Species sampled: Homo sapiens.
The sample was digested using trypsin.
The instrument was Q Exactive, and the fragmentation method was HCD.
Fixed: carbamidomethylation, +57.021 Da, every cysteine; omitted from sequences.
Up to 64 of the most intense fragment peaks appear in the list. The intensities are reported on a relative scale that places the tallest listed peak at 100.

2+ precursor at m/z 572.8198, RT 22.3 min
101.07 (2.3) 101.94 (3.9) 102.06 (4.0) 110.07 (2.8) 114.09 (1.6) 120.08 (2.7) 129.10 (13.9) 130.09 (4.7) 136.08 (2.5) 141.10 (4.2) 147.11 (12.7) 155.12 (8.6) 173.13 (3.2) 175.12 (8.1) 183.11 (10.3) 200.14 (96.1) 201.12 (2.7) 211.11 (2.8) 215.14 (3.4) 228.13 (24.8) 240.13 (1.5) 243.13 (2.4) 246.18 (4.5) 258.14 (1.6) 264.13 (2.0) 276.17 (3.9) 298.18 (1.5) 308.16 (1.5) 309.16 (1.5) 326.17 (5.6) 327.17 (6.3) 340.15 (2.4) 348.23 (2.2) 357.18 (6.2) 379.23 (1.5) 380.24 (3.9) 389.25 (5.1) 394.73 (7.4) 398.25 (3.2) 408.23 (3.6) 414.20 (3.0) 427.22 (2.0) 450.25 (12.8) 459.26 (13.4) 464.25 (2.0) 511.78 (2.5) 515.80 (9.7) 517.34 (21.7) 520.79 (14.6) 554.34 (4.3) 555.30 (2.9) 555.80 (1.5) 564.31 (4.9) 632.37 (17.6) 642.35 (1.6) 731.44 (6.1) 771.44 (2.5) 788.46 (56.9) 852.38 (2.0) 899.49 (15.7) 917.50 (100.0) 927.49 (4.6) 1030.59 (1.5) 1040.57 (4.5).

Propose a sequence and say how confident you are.
NIEGVDKLTR - 99%

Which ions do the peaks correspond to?
175.12 y1
276.17 y2
389.25 y3
517.34 y4
632.37 y5
731.44 y6
788.46 y7
394.73 y7++
917.50 y8
459.26 y8++
1030.59 y9
515.80 y9++
228.13 b2
357.18 b3
414.20 b4
771.44 y7-NH3
899.49 y8-H2O
450.25 y8-H2O++
211.11 b2-NH3
340.15 b3-NH3
200.14 a2
564.31 p-NH3++
215.14 internal LT
243.13 internal IE
102.06 immonium E

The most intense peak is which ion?
The signal at m/z 917.50 is annotated y8: the last 8 residues (EGVDKLTR), charge 1+.